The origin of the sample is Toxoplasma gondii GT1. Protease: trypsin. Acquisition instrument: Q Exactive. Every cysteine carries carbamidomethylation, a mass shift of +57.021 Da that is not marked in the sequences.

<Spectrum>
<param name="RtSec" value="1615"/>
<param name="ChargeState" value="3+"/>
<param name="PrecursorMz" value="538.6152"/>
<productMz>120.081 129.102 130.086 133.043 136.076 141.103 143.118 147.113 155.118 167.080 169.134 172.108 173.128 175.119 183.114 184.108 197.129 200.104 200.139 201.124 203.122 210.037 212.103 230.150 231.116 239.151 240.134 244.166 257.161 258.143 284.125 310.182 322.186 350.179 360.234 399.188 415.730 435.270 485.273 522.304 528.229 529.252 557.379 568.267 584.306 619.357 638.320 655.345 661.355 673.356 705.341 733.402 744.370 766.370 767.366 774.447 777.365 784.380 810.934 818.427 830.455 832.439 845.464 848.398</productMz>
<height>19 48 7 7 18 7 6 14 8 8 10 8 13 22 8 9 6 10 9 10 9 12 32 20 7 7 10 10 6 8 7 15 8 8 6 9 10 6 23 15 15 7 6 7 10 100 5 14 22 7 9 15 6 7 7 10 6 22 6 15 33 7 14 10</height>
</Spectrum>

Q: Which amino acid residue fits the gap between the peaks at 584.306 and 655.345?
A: The residue matching the gap of 71.039 is alanine (A), residue mass 71.037.

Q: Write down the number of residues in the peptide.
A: Its length is 14 residues.

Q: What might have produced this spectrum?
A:
#1 KQPTEAEPNPSLFR, probability 0.99

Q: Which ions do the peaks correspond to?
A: {"175.119": "y1", "322.186": "y2", "435.270": "y3", "522.304": "y4", "619.357": "y5", "310.182": "y5 2+", "733.402": "y6", "830.455": "y7", "415.730": "y7 2+", "257.161": "b2", "584.306": "b5", "655.345": "b6", "784.380": "b7", "239.151": "b2-H2O", "240.134": "b2-NH3", "120.081": "b2-H2O 2+", "638.320": "b6-NH3", "766.370": "b7-H2O", "767.366": "b7-NH3", "399.188": "int(PTEA)", "528.229": "int(PTEAE)"}

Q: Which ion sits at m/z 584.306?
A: m/z 584.306 is b5: the first 5 residues (KQPTE), charge 1+.

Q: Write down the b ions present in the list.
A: b2, b5, b6 and b7.